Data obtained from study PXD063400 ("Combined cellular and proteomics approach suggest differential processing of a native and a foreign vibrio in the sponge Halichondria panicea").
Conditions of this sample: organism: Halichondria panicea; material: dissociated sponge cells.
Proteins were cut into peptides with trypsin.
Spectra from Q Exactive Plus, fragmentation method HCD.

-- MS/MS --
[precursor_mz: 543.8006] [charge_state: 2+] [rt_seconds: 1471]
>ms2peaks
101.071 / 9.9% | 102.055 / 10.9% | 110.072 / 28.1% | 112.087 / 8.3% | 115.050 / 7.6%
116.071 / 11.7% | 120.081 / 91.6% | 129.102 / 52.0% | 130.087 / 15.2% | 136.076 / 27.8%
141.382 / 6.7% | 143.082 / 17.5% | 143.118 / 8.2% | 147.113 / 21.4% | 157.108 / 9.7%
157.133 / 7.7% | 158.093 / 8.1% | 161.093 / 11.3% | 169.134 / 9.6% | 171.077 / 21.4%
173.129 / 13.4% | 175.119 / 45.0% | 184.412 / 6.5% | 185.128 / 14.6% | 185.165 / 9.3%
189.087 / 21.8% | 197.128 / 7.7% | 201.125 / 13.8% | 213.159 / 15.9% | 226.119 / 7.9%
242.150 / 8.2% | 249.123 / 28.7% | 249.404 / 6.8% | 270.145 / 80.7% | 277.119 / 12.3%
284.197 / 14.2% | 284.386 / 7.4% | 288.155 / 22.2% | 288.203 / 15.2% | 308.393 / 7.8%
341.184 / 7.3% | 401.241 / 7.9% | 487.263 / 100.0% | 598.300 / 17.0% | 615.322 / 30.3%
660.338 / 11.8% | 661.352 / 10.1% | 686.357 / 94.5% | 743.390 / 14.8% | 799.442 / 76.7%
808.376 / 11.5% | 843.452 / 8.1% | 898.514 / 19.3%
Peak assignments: 175.119 -> y1; 487.263 -> y5; 615.322 -> y6; 686.357 -> y7; 799.442 -> y8; 898.514 -> y9; 189.087 -> b2; 288.155 -> b3; 401.241 -> b4; 157.108 -> y1-H2O; 158.093 -> y1-NH3; 598.300 -> y6-NH3; 171.077 -> b2-H2O; 270.145 -> b3-H2O; 161.093 -> a2; 115.050 -> int. GG; 157.133 -> int. LA-CO; 173.129 -> int. TV-CO; 185.128 -> int. LA; 185.165 -> int. VL-CO; 201.125 -> int. TV; 213.159 -> int. VL; 226.119 -> int. QP; 284.197 -> int. VLA; 101.071 -> immonium Q; 112.087 -> immonium R-NH3
ID: STVLAQPTGGR
How sure: secure
Mods: none
Monoisotopic mass: 1085.5829 Da
Backbone bonds with an ion: 6 of 10
Measured neutral mass: 1085.587 Da
Order not shown by the fragments: S1-T2, P7-G10